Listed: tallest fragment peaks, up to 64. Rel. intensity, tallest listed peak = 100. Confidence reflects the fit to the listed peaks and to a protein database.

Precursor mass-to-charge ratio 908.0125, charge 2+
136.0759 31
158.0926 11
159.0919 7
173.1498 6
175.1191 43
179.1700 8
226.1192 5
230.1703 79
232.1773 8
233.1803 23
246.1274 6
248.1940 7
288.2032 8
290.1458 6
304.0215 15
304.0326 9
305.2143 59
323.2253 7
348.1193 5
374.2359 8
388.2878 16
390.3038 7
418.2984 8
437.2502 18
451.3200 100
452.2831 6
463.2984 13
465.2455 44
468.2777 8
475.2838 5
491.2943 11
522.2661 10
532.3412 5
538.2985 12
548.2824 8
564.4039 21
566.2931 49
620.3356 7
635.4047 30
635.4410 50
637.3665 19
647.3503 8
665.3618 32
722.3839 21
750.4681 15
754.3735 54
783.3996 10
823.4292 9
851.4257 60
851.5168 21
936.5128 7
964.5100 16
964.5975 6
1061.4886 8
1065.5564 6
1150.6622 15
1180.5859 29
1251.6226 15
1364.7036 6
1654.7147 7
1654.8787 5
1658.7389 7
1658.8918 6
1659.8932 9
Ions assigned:
  451.32 y1
  564.40 y2
  635.44 y3
  750.47 y4
  851.52 y5
  964.60 y6
  1150.66 y8
  465.25 b1
  566.29 b2
  665.36 b3
  722.38 b4
  851.43 b5
  964.51 b6
  1065.56 b7
  1180.59 b8
  1251.62 b9
  1364.70 b10
  548.28 b2-H2O
  647.35 b3-H2O
  437.25 a1
  538.30 a2
  637.37 a3
  823.43 a5
  936.51 a6
  305.21 tag ion
Top candidate: [TMTpro]-C[Carbamidomethyl]TVGEITDALK[TMTpro]
Conf.: 0.99
Modifications: a TMTpro tag on the N-terminus, carbamidomethylation on C1 and a TMTpro tag on K11
Explained intensity: 55%
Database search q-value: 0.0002
Source protein: Methylmalonyl-CoA mutase, mitochondrial (Mmut, D3ZKG1)
Organism: Rattus norvegicus
Observed mass: 1814.010 Da
Residues whose order the peaks leave open: none

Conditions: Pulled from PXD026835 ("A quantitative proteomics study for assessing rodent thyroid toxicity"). The material is from Rattus norvegicus. Conditions of this sample: strain: Wistar (RjHan:WI), male; material: liver; fraction: 1. Protein cleavage by trypsin. Peptides were fragmented with HCD and the spectra were recorded on Q Exactive HF.